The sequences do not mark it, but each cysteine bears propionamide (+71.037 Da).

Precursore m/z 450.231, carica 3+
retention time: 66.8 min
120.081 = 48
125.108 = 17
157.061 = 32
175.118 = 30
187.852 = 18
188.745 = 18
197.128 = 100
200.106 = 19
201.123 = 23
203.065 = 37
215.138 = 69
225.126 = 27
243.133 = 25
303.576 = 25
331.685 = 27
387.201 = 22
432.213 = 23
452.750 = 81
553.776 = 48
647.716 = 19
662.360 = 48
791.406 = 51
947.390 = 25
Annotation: 175.118 y(1), 662.360 y(5), 331.685 y(5)^2+, 791.406 y(6), 452.750 y(7)^2+, 553.776 y(9)^2+, 243.133 b(2), 387.201 y(6)-18^2+, 225.126 b(2)-18, 215.138 a(2), 201.123 LS internal, 203.065 SD internal
Leading candidate: ELSDLEDLMKR
Probability: 0.99
Alternative assignments: none in contention
PTMs: none; Molecular formula: C56H97N15O21S; Matched intensity: 59%; Protein: Glyoxalase domain-containing protein 4 (GLOD4, A0AAF6DM94); Order not shown by the fragments: E1-L2, S3-D4, D7-K10

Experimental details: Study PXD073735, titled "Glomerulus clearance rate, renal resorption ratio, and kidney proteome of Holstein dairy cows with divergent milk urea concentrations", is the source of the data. The sample was taken from Bos taurus. Conditions of this sample: strain: German Holstein; material: kidney cortex and medulla; medium: total mixed ration, 15% crude protein. Digestion enzyme: trypsin. Instrument | Q Exactive HF.